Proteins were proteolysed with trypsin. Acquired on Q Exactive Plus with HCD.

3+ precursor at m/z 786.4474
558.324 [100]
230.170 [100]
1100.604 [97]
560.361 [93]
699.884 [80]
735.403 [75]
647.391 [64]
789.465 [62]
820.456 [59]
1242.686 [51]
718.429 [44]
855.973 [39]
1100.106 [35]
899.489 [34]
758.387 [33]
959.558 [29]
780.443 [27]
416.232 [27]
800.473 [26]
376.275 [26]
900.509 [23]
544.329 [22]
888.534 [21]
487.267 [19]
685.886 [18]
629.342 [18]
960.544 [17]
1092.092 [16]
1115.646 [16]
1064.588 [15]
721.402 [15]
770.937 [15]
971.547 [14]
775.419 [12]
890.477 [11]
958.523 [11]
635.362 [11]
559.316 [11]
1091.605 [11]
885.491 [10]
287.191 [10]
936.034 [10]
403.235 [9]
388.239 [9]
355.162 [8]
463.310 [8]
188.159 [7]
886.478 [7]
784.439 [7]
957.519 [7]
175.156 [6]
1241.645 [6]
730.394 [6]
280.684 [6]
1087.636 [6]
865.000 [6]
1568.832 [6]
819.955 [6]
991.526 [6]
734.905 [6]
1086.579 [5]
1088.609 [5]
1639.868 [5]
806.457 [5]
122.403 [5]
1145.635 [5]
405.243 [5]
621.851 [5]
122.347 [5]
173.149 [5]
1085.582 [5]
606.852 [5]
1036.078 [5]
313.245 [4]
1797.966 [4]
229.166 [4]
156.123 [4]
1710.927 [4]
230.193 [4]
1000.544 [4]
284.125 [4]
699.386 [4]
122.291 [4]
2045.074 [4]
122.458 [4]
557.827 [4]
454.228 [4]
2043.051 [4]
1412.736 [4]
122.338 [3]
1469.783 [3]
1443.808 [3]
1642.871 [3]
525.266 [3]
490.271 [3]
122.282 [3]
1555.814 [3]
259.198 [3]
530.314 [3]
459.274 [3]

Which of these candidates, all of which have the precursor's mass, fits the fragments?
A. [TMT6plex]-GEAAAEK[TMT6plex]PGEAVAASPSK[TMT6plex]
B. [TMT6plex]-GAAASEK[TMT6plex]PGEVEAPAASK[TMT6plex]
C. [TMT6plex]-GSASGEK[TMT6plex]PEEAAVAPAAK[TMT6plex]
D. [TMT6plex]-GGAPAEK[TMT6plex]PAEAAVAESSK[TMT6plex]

Selected: A, [TMT6plex]-GEAAAEK[TMT6plex]PGEAVAASPSK[TMT6plex].

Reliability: 0.99
Assigned peaks:
ion	m/z
tag ion	230.170
a1	259.198
y3^2	280.684
int PGE	284.125
b1	287.191
int PGEA	355.162
y1	376.275
a2	388.239
b2	416.232
int PGEAV	454.228
a3	459.274
y2	463.310
b3	487.267
int PGEAVA	525.266
b7^2	558.324
y3	560.361
b8^2	606.852
y11^2	621.851
b5	629.342
b9^2	635.362
y4	647.391
b10^2	699.884
y5	718.429
a6	730.394
b11^2	735.403
b6	758.387
precursor-18^3	780.443
y6	789.465
y12^2	800.473
b13^2	820.456
b14^2	855.973
y13^2	865.000
y7	888.534
b15-18^2	890.477
b15^2	899.489
y14^2	900.509
y15^2	936.034
y8	959.558
y16^2	971.547
b17^2	991.526
y17^2	1036.078
y9	1088.609
b7	1115.646
y10	1145.635
y11	1242.686
b11	1469.783
b14	1710.927
b15	1797.966